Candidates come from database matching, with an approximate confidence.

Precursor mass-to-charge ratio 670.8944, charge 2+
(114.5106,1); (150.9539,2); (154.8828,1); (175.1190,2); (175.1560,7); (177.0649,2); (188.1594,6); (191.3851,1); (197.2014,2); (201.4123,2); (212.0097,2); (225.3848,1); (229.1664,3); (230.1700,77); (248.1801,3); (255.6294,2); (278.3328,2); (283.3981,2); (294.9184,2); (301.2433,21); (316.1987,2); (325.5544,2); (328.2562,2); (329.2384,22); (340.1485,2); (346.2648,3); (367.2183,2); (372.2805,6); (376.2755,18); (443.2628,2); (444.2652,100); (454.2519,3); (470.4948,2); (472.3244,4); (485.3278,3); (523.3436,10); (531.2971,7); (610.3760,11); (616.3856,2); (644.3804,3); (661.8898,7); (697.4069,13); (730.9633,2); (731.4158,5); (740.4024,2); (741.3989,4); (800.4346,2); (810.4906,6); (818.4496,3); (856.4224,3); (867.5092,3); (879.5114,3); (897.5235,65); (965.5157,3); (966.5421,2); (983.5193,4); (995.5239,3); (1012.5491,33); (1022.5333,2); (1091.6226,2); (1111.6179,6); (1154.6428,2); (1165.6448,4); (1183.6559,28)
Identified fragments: 376.2755 -> y1+ +K(tmt), 523.3436 -> y2+ +F, 610.3760 -> y3+ +S, 697.4069 -> y4+ +S, 810.4906 -> y5+ +L, 897.5235 -> y6+ +S, 1012.5491 -> y7+ +N(deam), 329.2384 -> b1+ +(tmt)-V, 444.2652 -> b2+ +N(deam), 531.2971 -> b3+ +S, 644.3804 -> b4+ +L, 731.4158 -> b5+ +S, 818.4496 -> b6+ +S, 965.5157 -> b7+ +F, 879.5114 -> y6-H2O+, 995.5239 -> y7-NH3+, 800.4346 -> b6-H2O+, 301.2433 -> a1+, 616.3856 -> a4+, 661.8898 -> precursor-H2O++, 230.1700 -> tag ion
Putative peptide: (tmt)-VN(deam)SLSSFK(tmt), probability 0.99
Modifications: a TMT 6/10/11-plex tag on the N-terminus, deamidation on N2 and a TMT 6/10/11-plex tag on K8 | Elemental formula: C55[13C]8H103N11[15N]2O18 | Mass error: -0.8 ppm | Backbone bonds with an ion: 7 of 7 | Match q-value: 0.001 | Protein: Collagen alpha-2(VI) chain (Col6a2, Q02788) | Protein positions: 696-703 | Protein's organism: Mus musculus

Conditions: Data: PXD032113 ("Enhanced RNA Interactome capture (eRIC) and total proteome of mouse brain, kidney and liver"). Species of origin: Mus musculus. Experimental condition: strain: C57BL/6J; genotype: wild type. Proteolysis was carried out with trypsin. The instrument in this experiment was Orbitrap Fusion Lumos.